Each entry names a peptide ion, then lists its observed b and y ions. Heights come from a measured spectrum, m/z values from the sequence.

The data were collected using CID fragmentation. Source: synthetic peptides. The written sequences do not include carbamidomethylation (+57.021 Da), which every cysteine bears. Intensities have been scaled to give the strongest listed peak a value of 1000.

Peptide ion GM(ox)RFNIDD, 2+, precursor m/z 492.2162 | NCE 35
205.064: 10 "b2"
249.072: 260 "y2"
361.165: 50 "b3"
362.156: 60 "y3"
368.184: 80 "b6(2+)"
390.188: 20 "y6(2+)"
425.697: 1000 "b7(2+)"
463.705: 50 "y7(2+)"
476.199: 30 "y4"
508.234: 40 "b4"
622.277: 110 "b5"
623.267: 70 "y5"
735.361: 540 "b6"
779.368: 30 "y6"
850.388: 60 "b7"

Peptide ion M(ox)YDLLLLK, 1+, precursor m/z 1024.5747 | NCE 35
311.106: 20 "b2"
373.281: 120 "y3"
426.133: 180 "b3"
486.365: 140 "y4"
539.217: 130 "b4"
599.449: 460 "y5"
652.301: 450 "b5"
714.476: 150 "y6"
765.385: 1000 "b6"
877.539: 360 "y7"
878.469: 680 "b7"

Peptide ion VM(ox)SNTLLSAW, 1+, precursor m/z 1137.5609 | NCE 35
448.186: 38 "b4"
549.234: 38 "b5"
589.334: 51 "y5"
662.318: 152 "b6"
690.382: 51 "y6"
775.402: 329 "b7"
804.425: 25 "y7"
862.434: 152 "b8"
891.457: 89 "y8"
933.471: 1000 "b9"
1038.492: 25 "y9"

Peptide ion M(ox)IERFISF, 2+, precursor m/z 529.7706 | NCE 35
166.086: 120 "y1"
253.118: 580 "y2"
261.127: 30 "b2"
347.173: 30 "b5(2+)"
366.202: 30 "y3"
390.169: 210 "b3"
403.715: 90 "b6(2+)"
447.231: 500 "b7(2+)"
513.271: 20 "y4"
546.270: 40 "b4"
669.372: 30 "y5"
693.339: 100 "b5"
798.414: 90 "y6"
806.423: 1000 "b6"
893.455: 200 "b7"

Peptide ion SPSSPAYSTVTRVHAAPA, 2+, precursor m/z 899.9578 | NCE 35
466.241: 20 "y5"
636.838: 10 "y12(2+)"
672.357: 20 "y13(2+)"
721.410: 70 "y7"
735.870: 140 "b14(2+)"
764.399: 20 "y15(2+)"
771.389: 270 "b15(2+)"
777.341: 10 "b8"
806.908: 1000 "b16(2+)"
807.915: 280 "y16(2+)"
822.458: 40 "y8"
855.434: 80 "b17(2+)"
856.442: 60 "y17(2+)"
878.389: 30 "b9"
921.526: 10 "y9"
1022.574: 20 "y10"
1109.606: 50 "y11"
1234.606: 20 "b12"
1272.670: 20 "y12"
1333.675: 40 "b13"
1343.707: 10 "y13"
1440.759: 30 "y14"
1541.771: 10 "b15"
1612.808: 20 "b16"

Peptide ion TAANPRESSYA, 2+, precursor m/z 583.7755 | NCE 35
173.092: 40 "b2"
244.129: 20 "b3"
253.118: 190 "y2"
340.150: 80 "y3"
358.172: 210 "b4"
405.193: 30 "y7(2+)"
414.204: 20 "b8(2+)"
427.182: 30 "y4"
455.225: 40 "b5"
457.720: 60 "b9(2+)"
462.215: 80 "y8(2+)"
497.733: 380 "y9(2+)"
533.252: 10 "y10(2+)"
539.252: 910 "b10(2+)"
556.225: 110 "y5"
611.326: 60 "b6"
712.326: 40 "y6"
740.369: 80 "b7"
809.379: 1000 "y7"
827.401: 200 "b8"
914.433: 350 "b9"
923.422: 400 "y8"
994.459: 340 "y9"
1077.496: 20 "b10"